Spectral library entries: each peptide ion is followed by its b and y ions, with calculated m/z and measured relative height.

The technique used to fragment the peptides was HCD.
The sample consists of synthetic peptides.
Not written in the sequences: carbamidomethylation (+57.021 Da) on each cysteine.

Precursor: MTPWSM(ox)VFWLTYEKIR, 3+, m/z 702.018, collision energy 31
175.119 15 y1
233.095 36 b2
288.203 5 y2
354.706 3 y5++
405.229 20 y6++
416.298 12 y3
461.771 9 y7++
545.341 18 y4
554.811 5 y8++
628.345 5 y9++
677.880 5 y10++
708.404 35 y5
751.397 5 y11++
794.913 55 y12++
809.452 61 y6
887.953 27 y13++
922.536 44 y7
936.479 100 y14++
1108.615 33 y8
1255.683 26 y9
1588.819 5 y12

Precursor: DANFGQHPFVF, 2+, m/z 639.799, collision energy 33
166.086 100 y1
187.071 64 b2
265.155 22 y2
301.114 58 b3
448.183 12 b4
505.204 3 b5
509.276 29 y4
633.263 2 b6
646.335 11 y5
770.322 14 b7
774.393 3 y6
831.415 31 y7
867.374 3 b8
978.483 16 y8
1014.443 12 b9
1092.526 7 y9

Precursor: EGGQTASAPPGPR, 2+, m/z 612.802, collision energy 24
187.071 2 b2
272.172 2 y2
329.193 2 y3
372.151 12 b4
426.246 7 y4
473.199 7 b5
491.259 3 y10++
519.770 1 y11++
523.299 100 y5
544.236 10 b6
594.336 26 y6
631.268 3 b7
681.368 66 y7
702.305 11 b8
752.405 39 y8
853.453 32 y9

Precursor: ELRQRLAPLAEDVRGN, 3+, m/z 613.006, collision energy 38
133.061 4 y1
190.082 3 y2
342.201 18 b5++
346.183 3 y3
398.743 3 b6++
399.235 5 b3
434.262 8 b7++
445.252 88 y4
482.788 2 b8++
485.751 7 y9++
527.294 1 b4
539.330 6 b9++
560.279 9 y5
574.849 8 b10++
639.370 12 b11++
655.862 1 y12++
683.395 1 b5
689.321 10 y6
696.883 100 b12++
719.892 3 y13++
746.418 5 b13++
760.358 23 y7
873.442 9 y8
970.495 13 y9
1041.532 2 y10
1154.616 1 y11

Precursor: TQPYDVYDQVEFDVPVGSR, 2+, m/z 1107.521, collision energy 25
175.119 2 y1
230.114 21 b2
319.172 10 y3
327.166 2 b3
418.241 2 y4
490.230 2 b4
515.294 65 y5
605.257 3 b5
614.362 16 y6
704.325 9 b6
729.389 9 y7
867.388 3 b7
876.457 14 y8
982.415 2 b8
992.968 100 y17++
1005.500 25 y9
1104.568 12 y10
1110.474 6 b9
1209.542 5 b10
1232.627 11 y11
1338.585 3 b11
1347.654 20 y12
1485.653 1 b12
1510.717 24 y13
1600.680 2 b13
1609.786 7 y14
1699.749 6 b14
1724.813 6 y15
1887.876 2 y16
1984.929 12 y17

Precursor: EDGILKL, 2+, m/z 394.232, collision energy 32
132.102 17 y1
243.686 2 y4++
245.077 5 b2
260.197 100 y2
302.098 8 b3
373.281 61 y3
415.182 2 b4
486.365 3 y4
543.386 17 y5
658.413 5 y6

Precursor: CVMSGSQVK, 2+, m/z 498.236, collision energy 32
147.113 7 y1
246.181 5 y2
260.106 36 b2
374.240 3 y3
391.147 4 b3
461.272 4 y4
518.293 12 y5
605.325 39 y6
736.366 100 y7
835.434 7 y8

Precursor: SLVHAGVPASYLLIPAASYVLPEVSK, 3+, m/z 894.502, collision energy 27
234.145 3 y2
333.213 1 y3
460.253 2 b10++
508.288 1 b5
541.785 15 b11++
559.309 24 y5
598.327 51 b12++
630.845 41 y12++
654.869 37 b13++
664.378 12 b7
672.393 11 y6
687.387 6 y13++
711.411 9 b14++
771.461 8 y7
832.468 2 b9
919.500 4 b10
934.524 6 y8
1021.556 11 y9
1082.563 18 b11
1092.594 7 y10
1163.631 4 y11
1195.647 17 b12
1260.683 100 y12
1308.731 20 b13
1373.767 5 y13
1421.815 25 b14
1486.852 2 y14

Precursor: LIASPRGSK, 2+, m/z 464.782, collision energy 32
147.113 17 y1
227.175 19 b2
272.664 2 y5++
298.213 2 b3
316.180 1 y6++
351.698 6 y7++
408.240 9 y8++
544.320 7 y5
631.352 17 y6
702.389 100 y7
815.473 11 y8

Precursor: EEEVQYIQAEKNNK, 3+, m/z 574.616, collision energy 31
147.113 10 y1
259.092 19 b2
261.156 7 y2
352.190 9 y6++
375.199 13 y3
388.135 9 b3
416.220 23 y7++
472.762 36 y8++
503.294 16 y4
554.293 100 y9++
618.323 99 y10++
632.336 17 y5
667.857 46 y11++
703.373 47 y6
732.378 39 y12++
778.325 3 b6
796.899 6 y13++
831.432 41 y7
944.516 26 y8
1107.579 16 y9
1235.638 3 y10

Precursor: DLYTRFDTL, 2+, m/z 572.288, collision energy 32
132.102 13 y1
229.118 20 b2
233.150 10 y2
392.182 2 b3
458.232 1 y7++
649.330 5 b5
651.346 9 y5
752.394 51 y6
796.399 4 b6
911.426 25 b7
915.457 100 y7
1012.473 8 b8